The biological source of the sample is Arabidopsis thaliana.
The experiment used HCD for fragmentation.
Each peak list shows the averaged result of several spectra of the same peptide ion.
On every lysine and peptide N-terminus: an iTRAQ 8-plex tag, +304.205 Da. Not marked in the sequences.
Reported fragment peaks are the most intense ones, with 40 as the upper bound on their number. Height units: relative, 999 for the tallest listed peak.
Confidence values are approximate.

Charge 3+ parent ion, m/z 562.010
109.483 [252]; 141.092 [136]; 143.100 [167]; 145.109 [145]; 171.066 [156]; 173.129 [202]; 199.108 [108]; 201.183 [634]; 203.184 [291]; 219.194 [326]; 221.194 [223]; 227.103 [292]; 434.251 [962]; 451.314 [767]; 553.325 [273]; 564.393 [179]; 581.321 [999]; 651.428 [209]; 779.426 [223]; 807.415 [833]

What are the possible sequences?
EFPELLSIK (confidence 0.99)

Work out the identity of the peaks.
PE-CO internal: 199.108
PE internal: 227.103
b_1: 434.251
y_1: 451.314
a_2: 553.325
y_2: 564.393
b_2: 581.321
y_3: 651.428
a_4: 779.426
b_4: 807.415

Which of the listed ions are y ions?
y1, y2 and y3.